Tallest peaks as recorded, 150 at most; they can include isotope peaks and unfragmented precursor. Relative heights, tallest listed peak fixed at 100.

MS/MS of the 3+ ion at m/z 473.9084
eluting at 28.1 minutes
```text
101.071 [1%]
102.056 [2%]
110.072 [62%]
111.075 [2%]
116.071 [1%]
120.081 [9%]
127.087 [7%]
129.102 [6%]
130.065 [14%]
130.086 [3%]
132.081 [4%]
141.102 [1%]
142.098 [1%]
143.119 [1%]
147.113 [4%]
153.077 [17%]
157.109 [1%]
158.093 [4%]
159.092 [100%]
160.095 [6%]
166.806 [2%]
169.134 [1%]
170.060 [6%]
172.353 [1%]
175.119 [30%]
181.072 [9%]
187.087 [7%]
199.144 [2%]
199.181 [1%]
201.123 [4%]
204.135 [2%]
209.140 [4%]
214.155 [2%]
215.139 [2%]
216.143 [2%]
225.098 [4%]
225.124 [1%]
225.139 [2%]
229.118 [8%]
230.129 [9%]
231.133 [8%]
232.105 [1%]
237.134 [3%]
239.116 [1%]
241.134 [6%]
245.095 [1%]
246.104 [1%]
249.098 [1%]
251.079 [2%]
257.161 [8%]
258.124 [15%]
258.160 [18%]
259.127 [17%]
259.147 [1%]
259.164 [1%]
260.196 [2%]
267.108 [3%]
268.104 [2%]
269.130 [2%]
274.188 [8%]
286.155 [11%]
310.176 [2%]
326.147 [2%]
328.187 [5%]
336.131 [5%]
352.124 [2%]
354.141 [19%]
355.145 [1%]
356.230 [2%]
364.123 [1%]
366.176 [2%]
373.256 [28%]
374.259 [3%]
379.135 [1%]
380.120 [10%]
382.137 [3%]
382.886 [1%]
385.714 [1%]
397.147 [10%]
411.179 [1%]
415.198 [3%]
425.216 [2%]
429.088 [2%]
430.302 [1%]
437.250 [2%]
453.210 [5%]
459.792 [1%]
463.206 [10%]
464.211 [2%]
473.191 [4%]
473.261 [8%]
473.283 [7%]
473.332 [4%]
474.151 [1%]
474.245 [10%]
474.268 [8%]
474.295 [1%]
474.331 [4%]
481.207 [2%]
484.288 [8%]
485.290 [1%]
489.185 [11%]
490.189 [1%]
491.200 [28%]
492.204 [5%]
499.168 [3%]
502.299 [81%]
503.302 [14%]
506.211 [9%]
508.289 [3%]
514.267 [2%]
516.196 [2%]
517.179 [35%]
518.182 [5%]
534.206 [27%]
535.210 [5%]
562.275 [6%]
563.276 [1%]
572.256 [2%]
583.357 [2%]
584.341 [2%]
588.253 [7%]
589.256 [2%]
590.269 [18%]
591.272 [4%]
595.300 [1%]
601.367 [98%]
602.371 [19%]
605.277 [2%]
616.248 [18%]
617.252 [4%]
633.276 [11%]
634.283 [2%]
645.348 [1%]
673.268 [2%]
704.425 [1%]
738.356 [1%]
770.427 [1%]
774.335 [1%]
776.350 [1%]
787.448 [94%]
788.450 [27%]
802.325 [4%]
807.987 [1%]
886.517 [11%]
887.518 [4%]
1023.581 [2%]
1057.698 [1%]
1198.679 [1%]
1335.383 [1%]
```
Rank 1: [+43.0058]-HSEHVWVEVVR [confident, 99%]
Mods: carbamylation on the N-terminus; Share of listed intensity explained: 67%; Source protein: Protein-arginine deiminase type-2 (PADI2, Q9Y2J8); Position in protein: 44-54; Taxon: Homo sapiens; Order not shown by the fragments: none
Fragment assignments: 159.092 (Imm-W), 601.367 (y5), 787.448 (y6), 502.299 (y4), 110.072 (Imm-H), 175.119 (y1), 373.256 (y3), 788.450 (y6+i), 534.206 (b4), 354.141 (internal-SEH), 602.371 (y5+i), 258.160 (internal-VW-CO), 153.077 (a1), 503.302 (y4+i), 886.517 (y7), 633.276 (b5), 286.155 (internal-VW), 397.147 (b3), 181.072 (b1), 506.211 (a4), 274.188 (y2), 257.161 (y2-NH3), 484.288 (y4-H2O), 229.118 (internal-VE), 160.095 (Imm-W+i), 453.210 (internal-SEHV), 336.131 (internal-SEH-H2O), 535.210 (b4+i), 328.187 (internal-VEV), 201.123 (internal-VE-CO), 887.518 (y7+i), 158.093 (y1-NH3), 209.140 (internal-HV-CO), 415.198 (internal-WVE), 237.134 (internal-HV), 267.108 (internal-EH), 374.259 (y3+i), 356.230 (y3-NH3), 366.176 (internal-EHV), 268.104 (b2), 583.357 (y5-H2O), 634.283 (b5+i), 111.075 (Imm-H+i), 605.277 (a5), 102.056 (Imm-E), 516.196 (b4-H2O), 1023.581 (y8), 310.176 (internal-VEV-H2O), 514.267 (internal-VWVE), 199.144 (internal-VV), 584.341 (y5-NH3), 770.427 (y6-NH3), 355.145 (internal-SEH+i), 379.135 (b3-H2O), 249.098 (internal-EH-H2O), 485.290 (y4-H2O+i), 259.164 (internal-VW-CO+i), 157.109 (y1-H2O), 385.714 (y6-NH3^2), 239.116 (internal-EH-CO)

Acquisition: Material from Homo sapiens was analysed. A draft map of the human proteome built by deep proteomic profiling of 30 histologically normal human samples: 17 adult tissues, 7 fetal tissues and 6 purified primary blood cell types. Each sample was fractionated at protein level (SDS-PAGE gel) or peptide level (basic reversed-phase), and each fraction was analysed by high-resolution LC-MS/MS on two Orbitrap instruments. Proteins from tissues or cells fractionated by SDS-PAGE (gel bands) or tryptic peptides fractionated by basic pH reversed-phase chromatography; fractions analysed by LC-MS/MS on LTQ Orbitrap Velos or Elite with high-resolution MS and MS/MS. Conditions of this sample: clinical group: histologically normal; time: adult; material: monocytes; extract: basic reversed-phase peptide fractionation; method: basic reversed-phase fractionation, LTQ Orbitrap Velos; fraction: 02. Digestion was done with trypsin. Fragmentation = HCD.